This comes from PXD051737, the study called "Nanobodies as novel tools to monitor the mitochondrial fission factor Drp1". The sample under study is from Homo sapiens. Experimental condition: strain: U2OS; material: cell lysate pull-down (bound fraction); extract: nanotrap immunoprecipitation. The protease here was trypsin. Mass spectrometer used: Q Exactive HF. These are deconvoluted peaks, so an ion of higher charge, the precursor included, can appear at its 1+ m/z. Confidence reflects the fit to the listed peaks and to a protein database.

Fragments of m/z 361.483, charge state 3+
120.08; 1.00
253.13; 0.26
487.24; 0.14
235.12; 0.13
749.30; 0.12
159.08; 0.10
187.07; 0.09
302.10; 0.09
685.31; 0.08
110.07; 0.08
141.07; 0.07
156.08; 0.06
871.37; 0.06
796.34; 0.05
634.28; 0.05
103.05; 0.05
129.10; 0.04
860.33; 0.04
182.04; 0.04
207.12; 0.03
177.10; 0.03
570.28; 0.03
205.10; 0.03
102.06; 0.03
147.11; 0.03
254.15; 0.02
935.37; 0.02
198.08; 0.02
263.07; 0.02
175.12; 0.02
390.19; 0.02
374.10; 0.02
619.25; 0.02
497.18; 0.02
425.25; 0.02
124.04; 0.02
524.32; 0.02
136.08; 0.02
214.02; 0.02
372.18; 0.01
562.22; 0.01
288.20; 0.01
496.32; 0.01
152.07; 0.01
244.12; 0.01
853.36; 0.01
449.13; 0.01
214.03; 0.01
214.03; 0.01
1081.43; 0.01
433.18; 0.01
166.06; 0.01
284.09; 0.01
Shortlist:
#1 FGEDM(ox)PHPH 99%
PTMs: oxidation on M5
Elemental formula: C47H63N13O15S
Theoretical neutral mass: 1081.4287 Da
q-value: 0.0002
Protein's organism: Homo sapiens
Order not fixed by the main ion series: none
Fragment matches:
  156.08 y1+
  253.13 y2+
  390.19 y3+
  487.24 y4+
  244.12 y4++
  634.28 y5+
  749.30 y6+
  935.37 y8+
  205.10 b2+
  235.12 y2-H2O+
  372.18 y3-H2O+
  570.28 y5-CH4SO+
  685.31 y6-CH4SO+
  860.33 y7-H2O+
  871.37 y8-CH4SO+
  177.10 a2+
  159.08 internal GE-CO
  187.07 internal GE
  263.07 internal DM(ox)
  284.09 internal GED-H2O
  302.10 internal GED
  449.13 internal GEDM(ox)
  497.18 internal DM(ox)PH
  102.06 E immonium
  110.07 H immonium
  120.08 F immonium